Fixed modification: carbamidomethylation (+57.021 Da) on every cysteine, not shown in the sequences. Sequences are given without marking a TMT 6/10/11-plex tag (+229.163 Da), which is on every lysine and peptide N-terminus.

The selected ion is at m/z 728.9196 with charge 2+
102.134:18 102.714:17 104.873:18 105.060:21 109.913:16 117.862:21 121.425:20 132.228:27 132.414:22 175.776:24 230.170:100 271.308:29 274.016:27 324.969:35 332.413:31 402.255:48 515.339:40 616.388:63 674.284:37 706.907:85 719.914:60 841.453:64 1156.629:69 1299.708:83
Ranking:
#1 ATLTPSNTPLGR, probability 0.90
Mods: only the fixed ones
Chemical formula: C60[13C]4H110N17[15N]O20
Theoretical neutral mass: 1455.8248 Da
Error: -0.1 ppm
Explained intensity: 46%
Protein's organism: Felis catus
Order not shown by the fragments: P5-R12
Peak identities:
- cleaved tag, 230.170
- b2, 402.255
- b3, 515.339
- b4, 616.388
- precursor-H2O²⁺, 719.914
- y8, 841.453
- y11, 1156.629

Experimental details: The sample was taken from Felis catus. Experimental condition: material: kidney medulla. The digest was prepared with trypsin. These spectra were measured on Orbitrap Fusion Lumos.